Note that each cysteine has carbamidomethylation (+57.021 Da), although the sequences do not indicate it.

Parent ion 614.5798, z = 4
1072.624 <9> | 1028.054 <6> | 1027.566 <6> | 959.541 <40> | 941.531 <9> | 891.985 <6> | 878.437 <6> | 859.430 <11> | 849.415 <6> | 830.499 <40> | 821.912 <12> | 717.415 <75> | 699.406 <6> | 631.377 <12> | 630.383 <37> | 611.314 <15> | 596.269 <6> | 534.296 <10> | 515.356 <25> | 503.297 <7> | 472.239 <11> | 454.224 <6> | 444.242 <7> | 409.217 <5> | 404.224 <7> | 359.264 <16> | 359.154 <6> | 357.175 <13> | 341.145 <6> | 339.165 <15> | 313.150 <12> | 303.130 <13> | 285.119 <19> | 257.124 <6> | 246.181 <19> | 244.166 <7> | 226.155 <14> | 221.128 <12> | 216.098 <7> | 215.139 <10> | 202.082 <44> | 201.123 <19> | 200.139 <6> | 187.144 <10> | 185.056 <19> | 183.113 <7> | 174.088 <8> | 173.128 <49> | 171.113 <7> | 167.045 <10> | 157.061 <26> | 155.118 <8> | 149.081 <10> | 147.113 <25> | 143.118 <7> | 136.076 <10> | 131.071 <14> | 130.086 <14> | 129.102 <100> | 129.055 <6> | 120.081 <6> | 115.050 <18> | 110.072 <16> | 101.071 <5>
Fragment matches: H immonium 110.072 | y_1-H2O+ 129.102 | y_1-NH3+ 130.086 | internal VA-CO 143.118 | y_1+ 147.113 | internal VA 171.113 | internal TV-CO 173.128 | a_2+ 174.088 | internal TV-H2O 183.113 | b_2-NH3+ 185.056 | internal TL-CO 187.144 | internal TV 201.123 | b_2+ 202.082 | internal TL 215.139 | internal NT 216.098 | y_2+ 246.181 | b_3-H2O+ 285.119 | b_3+ 303.130 | internal SN[Deamidated]GV 359.154 | y_3+ 359.264 | internal ASLH 409.217 | y_5+ 515.356 | y_6+ 630.383 | y_7-H2O+ 699.406 | y_7+ 717.415 | y_8+ 830.499 | y_16++ 891.985 | y_9-H2O+ 941.531 | y_9+ 959.541 | y_19++ 1027.566 | y_10+ 1072.624
Top candidate: SNTVASLHTEKNTLELSN[Deamidated]GVIVK, very high, 99%
PTMs: deamidation on N18
Formula: C105H179N29O38
Monoisotopic mass: 2454.2966 Da
Matched intensity: 68%
From protein: Apolipoprotein B-100 (APOB, P04114)
Species: Homo sapiens

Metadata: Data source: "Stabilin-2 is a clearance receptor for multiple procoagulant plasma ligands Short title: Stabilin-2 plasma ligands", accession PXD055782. Sample from Homo sapiens. Sample details: material: cultured cells incubated with human plasma; treatment: human plasma and biotin (TurboID proximity labeling); extract: streptavidin pull-down of biotinylated proteins. The proteins underwent trypsin digestion. How were the spectra acquired? On Q Exactive, using HCD.